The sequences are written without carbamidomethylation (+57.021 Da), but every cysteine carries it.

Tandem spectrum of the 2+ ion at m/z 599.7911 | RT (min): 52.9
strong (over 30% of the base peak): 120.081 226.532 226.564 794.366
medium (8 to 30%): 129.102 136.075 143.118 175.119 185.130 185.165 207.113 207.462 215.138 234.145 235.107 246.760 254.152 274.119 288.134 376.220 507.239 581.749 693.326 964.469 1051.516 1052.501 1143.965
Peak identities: 120.081 (immonium F); 129.102 (y1-H2O); 207.113 (a2); 215.138 (int. IT); 234.145 (y2); 235.107 (b2); 274.119 (b3-H2O); 288.134 (int. TW); 507.239 (y5); 693.326 (y6); 794.366 (y7); 964.469 (y9); 1051.516 (y10)
Peptide: FSGITWSADSK
Match probability: 99%
Formula: C54H79N13O18
Monoisotopic mass: 1197.5666 Da
Matched intensity: 57%
Cleavages seen: 6 of 10
Neutral mass: 1197.568 Da
Residues whose order the peaks leave open: G3-I4, S7-D9, S10-K11

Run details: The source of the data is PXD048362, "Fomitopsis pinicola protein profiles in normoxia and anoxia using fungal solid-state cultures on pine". Sample: Fomitopsis pinicola. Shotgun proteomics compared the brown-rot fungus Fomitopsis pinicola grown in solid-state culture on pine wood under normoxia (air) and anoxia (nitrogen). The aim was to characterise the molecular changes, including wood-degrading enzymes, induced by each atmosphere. Proteolysis was carried out with trypsin. Instrument | Orbitrap Exploris 480.